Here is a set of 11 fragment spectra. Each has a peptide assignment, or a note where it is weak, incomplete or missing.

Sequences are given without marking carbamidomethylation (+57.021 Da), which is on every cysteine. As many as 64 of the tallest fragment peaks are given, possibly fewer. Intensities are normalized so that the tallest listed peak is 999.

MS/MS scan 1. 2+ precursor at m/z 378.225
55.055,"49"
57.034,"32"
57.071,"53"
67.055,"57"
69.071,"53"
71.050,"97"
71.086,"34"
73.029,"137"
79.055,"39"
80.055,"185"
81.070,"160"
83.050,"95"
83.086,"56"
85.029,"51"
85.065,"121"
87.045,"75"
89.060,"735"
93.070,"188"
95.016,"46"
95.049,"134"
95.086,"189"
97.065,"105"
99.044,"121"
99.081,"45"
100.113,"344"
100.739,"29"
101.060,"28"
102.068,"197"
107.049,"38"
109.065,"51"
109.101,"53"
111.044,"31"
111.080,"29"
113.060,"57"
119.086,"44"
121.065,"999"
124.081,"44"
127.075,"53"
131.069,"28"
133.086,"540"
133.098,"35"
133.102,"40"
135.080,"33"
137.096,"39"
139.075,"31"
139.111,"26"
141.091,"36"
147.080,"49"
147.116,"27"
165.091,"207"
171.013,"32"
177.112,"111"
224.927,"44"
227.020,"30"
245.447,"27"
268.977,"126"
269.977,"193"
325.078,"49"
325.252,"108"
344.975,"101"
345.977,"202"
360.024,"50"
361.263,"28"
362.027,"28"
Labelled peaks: nothing assigned
Candidate sequences: none found

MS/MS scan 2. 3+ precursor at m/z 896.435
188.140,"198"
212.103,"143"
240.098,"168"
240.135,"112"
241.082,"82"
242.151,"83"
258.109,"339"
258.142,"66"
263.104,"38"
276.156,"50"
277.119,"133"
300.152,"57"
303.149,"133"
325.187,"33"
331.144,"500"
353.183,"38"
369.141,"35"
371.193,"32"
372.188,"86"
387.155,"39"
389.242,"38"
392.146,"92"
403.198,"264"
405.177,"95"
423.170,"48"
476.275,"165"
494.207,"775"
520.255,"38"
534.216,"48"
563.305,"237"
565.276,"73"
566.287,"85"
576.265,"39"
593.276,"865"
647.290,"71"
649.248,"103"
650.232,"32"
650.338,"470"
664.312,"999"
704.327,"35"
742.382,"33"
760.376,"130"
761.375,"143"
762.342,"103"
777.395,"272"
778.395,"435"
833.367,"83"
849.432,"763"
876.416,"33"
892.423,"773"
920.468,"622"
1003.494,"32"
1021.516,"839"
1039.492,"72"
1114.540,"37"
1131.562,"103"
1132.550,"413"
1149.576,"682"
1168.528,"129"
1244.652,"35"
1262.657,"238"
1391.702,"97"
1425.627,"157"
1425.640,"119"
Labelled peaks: nothing assigned
Candidate sequences: unknown

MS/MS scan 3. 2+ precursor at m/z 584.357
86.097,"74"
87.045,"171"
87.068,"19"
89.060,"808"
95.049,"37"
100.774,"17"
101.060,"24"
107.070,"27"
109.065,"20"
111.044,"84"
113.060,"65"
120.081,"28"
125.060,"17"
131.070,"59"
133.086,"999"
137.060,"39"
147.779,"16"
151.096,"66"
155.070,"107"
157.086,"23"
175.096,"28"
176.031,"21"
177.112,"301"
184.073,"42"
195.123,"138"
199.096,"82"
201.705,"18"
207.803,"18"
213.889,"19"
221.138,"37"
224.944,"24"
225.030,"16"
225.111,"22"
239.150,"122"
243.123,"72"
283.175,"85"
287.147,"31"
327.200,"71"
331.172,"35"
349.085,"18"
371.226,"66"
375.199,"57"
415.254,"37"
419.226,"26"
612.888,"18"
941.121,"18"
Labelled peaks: nothing assigned
Candidate sequences: none found

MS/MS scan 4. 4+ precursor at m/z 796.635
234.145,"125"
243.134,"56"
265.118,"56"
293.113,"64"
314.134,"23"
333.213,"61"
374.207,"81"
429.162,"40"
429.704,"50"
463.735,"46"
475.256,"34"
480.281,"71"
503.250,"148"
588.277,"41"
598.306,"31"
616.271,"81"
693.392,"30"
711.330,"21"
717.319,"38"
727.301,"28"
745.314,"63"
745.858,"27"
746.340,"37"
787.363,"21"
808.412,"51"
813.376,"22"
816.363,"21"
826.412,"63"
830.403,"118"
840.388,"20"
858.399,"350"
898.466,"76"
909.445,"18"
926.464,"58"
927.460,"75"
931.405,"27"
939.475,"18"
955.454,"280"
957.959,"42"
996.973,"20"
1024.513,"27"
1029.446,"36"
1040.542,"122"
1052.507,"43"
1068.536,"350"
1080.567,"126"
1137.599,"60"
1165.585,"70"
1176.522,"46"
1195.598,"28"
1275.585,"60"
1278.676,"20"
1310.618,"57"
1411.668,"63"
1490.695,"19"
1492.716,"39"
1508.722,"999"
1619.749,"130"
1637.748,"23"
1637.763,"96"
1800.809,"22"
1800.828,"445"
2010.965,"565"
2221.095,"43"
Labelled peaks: nothing assigned
Candidate sequences: no confident match

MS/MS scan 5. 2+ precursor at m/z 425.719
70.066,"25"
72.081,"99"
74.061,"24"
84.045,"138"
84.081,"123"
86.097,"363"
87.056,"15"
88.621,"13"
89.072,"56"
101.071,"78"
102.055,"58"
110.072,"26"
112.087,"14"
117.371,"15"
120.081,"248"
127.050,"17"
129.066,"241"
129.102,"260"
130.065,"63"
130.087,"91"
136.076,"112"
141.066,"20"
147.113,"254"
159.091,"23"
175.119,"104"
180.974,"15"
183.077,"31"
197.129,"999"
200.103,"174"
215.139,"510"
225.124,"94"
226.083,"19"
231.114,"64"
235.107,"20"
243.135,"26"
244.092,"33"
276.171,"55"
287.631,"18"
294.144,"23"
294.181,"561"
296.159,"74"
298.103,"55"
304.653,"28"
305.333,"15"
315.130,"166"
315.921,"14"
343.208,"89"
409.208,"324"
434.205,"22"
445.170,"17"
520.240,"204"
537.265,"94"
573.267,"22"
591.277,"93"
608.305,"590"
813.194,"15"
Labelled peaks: {"608.305": "y5", "294.181": "y2", "215.139": "a2", "86.097": "immonium L/I", "409.208": "y3", "129.102": "y1-H2O", "147.113": "y1", "120.081": "immonium F", "520.240": "y4-NH3", "200.103": "int. AQ", "315.130": "int. AQD", "84.045": "immonium E-H2O", "84.081": "immonium K-NH3", "537.265": "y4", "225.124": "b2-H2O", "591.277": "y5-NH3", "130.087": "y1-NH3", "101.071": "immonium Q", "296.159": "b3-H2O", "102.055": "a1", "276.171": "y2-H2O", "244.092": "int. QD", "304.653": "y5^2", "243.135": "b2"}
Candidate sequences: {"EIAQDFK": "90%"}
Modifications: none

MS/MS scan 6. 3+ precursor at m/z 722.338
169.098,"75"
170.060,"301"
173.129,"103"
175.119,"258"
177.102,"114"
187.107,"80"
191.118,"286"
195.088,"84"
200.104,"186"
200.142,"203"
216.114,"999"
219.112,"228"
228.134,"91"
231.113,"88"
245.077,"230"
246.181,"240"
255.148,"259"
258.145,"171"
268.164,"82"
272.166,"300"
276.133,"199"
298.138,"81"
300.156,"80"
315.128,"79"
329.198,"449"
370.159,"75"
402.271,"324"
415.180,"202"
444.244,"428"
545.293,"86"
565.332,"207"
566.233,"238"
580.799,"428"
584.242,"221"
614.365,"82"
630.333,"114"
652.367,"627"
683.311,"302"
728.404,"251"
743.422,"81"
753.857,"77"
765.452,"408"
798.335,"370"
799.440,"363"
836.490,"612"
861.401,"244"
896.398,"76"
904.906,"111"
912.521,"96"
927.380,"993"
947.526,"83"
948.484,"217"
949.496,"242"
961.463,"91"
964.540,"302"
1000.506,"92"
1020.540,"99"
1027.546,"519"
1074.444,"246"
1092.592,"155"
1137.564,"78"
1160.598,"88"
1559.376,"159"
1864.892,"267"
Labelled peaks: nothing assigned
Candidate sequences: unknown

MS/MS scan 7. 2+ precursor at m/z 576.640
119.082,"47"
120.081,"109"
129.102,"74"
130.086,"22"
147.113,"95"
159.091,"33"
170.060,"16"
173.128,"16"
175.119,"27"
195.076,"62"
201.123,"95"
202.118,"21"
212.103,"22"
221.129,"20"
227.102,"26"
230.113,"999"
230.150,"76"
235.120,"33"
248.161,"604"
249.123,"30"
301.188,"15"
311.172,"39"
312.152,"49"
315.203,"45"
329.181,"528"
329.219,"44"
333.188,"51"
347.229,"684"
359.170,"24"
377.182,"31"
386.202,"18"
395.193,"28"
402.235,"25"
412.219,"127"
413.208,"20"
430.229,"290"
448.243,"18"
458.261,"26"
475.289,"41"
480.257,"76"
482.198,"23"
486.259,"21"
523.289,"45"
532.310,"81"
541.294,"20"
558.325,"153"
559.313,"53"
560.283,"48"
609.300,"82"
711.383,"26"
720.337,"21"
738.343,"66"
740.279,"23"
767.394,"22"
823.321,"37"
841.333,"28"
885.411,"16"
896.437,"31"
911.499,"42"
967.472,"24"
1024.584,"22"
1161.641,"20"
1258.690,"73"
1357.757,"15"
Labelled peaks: nothing assigned
Candidate sequences: unknown

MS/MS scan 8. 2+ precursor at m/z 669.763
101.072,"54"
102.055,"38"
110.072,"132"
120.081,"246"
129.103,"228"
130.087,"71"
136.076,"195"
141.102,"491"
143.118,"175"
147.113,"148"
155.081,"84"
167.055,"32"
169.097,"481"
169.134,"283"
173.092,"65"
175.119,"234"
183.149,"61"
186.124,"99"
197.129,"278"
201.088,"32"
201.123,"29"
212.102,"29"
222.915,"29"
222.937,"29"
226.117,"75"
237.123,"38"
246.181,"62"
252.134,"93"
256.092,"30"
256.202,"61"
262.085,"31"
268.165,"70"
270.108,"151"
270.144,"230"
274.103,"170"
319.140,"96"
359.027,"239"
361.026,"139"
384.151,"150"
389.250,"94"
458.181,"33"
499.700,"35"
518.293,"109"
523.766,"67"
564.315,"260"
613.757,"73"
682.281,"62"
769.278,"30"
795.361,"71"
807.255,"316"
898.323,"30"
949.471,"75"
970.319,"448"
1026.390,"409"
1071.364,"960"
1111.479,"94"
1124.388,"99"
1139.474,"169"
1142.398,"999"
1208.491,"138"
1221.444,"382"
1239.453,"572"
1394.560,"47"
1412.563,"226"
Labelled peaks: nothing assigned
Candidate sequences: no reliable match

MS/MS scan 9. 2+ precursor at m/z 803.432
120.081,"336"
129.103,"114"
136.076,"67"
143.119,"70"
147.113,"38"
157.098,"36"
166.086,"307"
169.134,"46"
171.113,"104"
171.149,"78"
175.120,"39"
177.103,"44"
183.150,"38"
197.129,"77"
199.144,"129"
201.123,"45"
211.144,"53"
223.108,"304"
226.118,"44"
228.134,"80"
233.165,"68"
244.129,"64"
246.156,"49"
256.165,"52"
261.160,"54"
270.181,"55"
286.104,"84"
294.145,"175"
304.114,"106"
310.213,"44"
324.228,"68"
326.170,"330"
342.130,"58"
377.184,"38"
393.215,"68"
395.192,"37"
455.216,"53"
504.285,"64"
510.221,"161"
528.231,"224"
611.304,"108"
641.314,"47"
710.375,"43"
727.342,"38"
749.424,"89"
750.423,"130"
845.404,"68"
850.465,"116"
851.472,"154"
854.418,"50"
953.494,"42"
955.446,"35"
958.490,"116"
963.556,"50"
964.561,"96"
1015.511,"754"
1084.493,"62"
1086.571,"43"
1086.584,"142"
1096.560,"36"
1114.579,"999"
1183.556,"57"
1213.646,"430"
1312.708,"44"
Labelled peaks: nothing assigned
Candidate sequences: no reliable match

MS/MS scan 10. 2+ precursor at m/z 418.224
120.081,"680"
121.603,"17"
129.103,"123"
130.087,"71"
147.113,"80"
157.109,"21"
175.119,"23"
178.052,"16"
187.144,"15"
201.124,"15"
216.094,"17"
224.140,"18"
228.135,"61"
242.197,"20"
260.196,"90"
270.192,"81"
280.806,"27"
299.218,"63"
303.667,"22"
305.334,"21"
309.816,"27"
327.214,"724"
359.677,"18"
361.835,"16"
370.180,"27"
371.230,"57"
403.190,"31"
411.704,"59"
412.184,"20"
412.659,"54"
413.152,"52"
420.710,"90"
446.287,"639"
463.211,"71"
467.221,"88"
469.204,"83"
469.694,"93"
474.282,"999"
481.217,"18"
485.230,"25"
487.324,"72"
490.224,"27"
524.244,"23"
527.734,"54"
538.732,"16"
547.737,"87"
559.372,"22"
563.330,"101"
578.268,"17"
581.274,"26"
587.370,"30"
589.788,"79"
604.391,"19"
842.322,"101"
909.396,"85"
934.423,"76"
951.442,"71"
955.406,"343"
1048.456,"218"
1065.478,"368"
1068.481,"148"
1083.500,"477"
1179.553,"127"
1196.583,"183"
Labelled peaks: nothing assigned
Candidate sequences: not identified

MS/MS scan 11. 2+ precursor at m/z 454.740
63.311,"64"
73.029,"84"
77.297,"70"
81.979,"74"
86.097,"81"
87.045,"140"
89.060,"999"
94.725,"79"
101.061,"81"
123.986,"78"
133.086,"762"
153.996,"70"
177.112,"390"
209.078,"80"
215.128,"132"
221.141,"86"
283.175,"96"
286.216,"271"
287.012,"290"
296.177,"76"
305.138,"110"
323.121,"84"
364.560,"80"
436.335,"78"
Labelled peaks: nothing assigned
Candidate sequences: none found

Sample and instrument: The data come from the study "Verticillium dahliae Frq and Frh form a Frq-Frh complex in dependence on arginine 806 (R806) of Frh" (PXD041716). Sample source (organism): Verticillium dahliae JR2. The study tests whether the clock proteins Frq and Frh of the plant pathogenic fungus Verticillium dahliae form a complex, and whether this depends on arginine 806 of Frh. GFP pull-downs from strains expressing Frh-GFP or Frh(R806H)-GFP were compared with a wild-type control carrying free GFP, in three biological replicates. Digestion enzyme: trypsin. Recorded on Q Exactive HF. Fragment m/z values are singly charged equivalents where a charge could be assigned, and as recorded otherwise.